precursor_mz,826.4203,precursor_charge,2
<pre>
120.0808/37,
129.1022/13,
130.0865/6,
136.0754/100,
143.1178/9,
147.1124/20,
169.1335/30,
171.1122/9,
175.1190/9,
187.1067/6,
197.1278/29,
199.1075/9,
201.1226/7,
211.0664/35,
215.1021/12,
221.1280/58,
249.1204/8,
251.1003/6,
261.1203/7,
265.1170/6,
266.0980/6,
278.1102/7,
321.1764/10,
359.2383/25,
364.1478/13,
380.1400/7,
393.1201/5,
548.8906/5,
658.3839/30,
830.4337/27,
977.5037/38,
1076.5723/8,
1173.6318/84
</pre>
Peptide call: VDYTPVFGDAIDLAR (confidence 99%)
Theoretical neutral mass: 1650.8253 Da | Share of listed intensity explained: 69% | Bond coverage: 8 of 14 | Order taken from the database: V1-D2, Y3-T4, G8-D9, A10-D12, L13-A14
Fragment matches: imm. F = 120.0808, imm. Y = 136.0754, PV-CO internal = 169.1335, TP-CO internal = 171.1122, y1 = 175.1190, a2 = 187.1067, PV internal = 197.1278, TP internal = 199.1075, b2 = 215.1021, YT internal = 265.1170, y3 = 359.2383, DYT internal = 380.1400, y6 = 658.3839, y8 = 830.4337, y9 = 977.5037, y10 = 1076.5723, y11 = 1173.6318

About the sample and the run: Sample conditions: organism: human gut metagenome; material: feces. Cleavage enzyme: trypsin. Data acquired on Q Exactive HF.